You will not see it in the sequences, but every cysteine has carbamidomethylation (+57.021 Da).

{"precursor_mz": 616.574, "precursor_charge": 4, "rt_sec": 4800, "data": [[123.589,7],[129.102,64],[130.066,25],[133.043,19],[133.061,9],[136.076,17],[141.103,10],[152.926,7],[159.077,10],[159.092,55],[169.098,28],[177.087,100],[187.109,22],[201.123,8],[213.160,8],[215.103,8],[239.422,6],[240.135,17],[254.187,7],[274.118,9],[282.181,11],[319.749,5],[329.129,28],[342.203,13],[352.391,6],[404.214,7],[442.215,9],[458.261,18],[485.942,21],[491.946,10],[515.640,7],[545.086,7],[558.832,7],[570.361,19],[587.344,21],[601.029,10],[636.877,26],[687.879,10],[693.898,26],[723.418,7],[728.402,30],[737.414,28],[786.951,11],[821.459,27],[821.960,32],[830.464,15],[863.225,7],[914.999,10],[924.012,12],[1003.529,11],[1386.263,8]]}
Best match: DVKKVPGAHAIGVNSVSWCPAISA
Confidence in the match: 90%
Lower-ranked matches: -
Monoisotopic mass: 2462.2740 Da | Protein: Protein SEC13 homolog (LOC113505023, A0A7E5WRE9) | Organism: Trichoplusia ni | Measured neutral mass: 2462.267 Da | Residues the ladder does not order: D1-V2, K3-V5, P6-I11, W18-C19, P20-I22, S23-A24
Peak annotations: {"imm. C(cam)": 133.043, "PA-CO internal": 141.103, "y2-H2O+": 159.077, "imm. W": 159.092, "PA internal": 169.098, "y2+": 177.087, "a2+": 187.109, "IS internal": 201.123, "b2+": 215.103, "SW internal": 274.118, "PAI internal": 282.181, "CPA internal": 329.129, "CPAI internal": 442.215, "y5+": 458.261, "b15+++": 491.946, "b11++": 558.832, "b5+": 570.361, "b12++": 587.344, "b13++": 636.877, "b14++": 693.898, "b15-H2O++": 728.402, "b15++": 737.414, "b16++": 786.951, "b17-H2O++": 821.459, "b17-NH3++": 821.960, "b17++": 830.464, "b18-NH3++": 914.999, "b19++": 1003.529}

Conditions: The analysed material came from Trichoplusia ni. Conditions of this sample: strain: High Five cells; material: purified recombinant human UBR4/KCMF1/CALM1 complex with copurified insect proteins; extract: HisTrap affinity and size-exclusion purification. The proteins were cleaved with Asp-N. Instrument: Orbitrap Exploris 480, HCD.